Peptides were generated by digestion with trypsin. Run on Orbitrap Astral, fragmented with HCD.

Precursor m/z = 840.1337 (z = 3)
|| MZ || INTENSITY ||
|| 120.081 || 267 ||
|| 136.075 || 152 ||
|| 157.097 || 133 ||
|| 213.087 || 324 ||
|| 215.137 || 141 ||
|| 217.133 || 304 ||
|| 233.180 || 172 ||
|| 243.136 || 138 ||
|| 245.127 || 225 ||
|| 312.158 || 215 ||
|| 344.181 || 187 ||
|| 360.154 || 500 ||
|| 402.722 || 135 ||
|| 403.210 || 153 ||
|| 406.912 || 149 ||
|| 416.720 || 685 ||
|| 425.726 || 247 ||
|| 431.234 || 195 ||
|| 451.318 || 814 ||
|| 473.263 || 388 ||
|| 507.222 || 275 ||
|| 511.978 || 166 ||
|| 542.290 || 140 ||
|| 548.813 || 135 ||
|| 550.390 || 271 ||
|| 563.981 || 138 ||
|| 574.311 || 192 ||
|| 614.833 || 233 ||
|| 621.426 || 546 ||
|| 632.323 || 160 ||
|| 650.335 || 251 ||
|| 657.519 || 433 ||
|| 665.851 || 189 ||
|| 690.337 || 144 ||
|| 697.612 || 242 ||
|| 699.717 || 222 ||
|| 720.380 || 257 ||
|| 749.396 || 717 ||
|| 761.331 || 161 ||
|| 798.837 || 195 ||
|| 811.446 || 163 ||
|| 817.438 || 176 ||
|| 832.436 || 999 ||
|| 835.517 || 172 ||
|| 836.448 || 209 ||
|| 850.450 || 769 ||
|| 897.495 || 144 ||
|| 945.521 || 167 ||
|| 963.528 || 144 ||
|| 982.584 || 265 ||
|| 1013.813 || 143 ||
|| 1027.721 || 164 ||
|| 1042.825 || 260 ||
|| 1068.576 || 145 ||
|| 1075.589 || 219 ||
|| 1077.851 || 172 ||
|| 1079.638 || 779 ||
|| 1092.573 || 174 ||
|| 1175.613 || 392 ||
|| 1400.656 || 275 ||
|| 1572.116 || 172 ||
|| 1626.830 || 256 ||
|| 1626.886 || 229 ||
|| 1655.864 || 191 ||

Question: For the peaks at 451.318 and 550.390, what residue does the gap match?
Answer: Between the peaks lies a gap of 99.072, matching valine (V), for which the residue mass is 99.068.

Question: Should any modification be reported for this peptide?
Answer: Yes, as follows: a TMTpro tag on the N-terminus and a TMTpro tag on K17.

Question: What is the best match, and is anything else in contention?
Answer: [+304.2071]-DETVTIETVFPFDVAVK[+304.2071]
Conf.: confident, 99%

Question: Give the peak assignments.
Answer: Imm-F (120.081), TIE internal (344.181), PFD internal (360.154), y1 (451.318), FPFD internal (507.222), y2 (550.390), y3 (621.426), b3-H2O (632.323), b3 (650.335), b4 (749.396), b5-H2O (832.436), y5 (835.517), b5 (850.450), b6-H2O (945.521), b6 (963.528), y6 (982.584), y7 (1079.638), b7 (1092.573), b8-H2O (1175.613)